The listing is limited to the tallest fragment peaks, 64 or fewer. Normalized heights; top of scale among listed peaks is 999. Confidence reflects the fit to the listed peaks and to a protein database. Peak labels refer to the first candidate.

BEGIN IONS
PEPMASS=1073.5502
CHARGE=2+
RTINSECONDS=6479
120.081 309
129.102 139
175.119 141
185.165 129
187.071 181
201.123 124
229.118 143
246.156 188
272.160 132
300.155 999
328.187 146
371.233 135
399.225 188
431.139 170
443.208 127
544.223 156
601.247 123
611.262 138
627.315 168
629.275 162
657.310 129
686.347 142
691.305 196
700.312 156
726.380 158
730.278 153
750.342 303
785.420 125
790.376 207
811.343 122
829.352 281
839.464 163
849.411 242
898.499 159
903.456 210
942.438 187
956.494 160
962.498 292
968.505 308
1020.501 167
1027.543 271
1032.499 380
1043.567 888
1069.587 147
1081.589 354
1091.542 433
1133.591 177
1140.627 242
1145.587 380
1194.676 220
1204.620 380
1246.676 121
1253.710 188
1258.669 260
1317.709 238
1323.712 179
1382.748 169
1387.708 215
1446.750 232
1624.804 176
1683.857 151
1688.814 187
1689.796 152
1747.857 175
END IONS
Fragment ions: nothing assigned
Proposed peptide: unknown
Neutral mass: 2145.086 Da

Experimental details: Origin (species): Homo sapiens. Conditions of this sample: strain: HEK293T; material: cells; genotype: USP13 overexpression; medium: DMEM with 10% fetal bovine serum; time: 48 h after transfection. The sample was digested using trypsin. Run on Q Exactive, fragmented with HCD.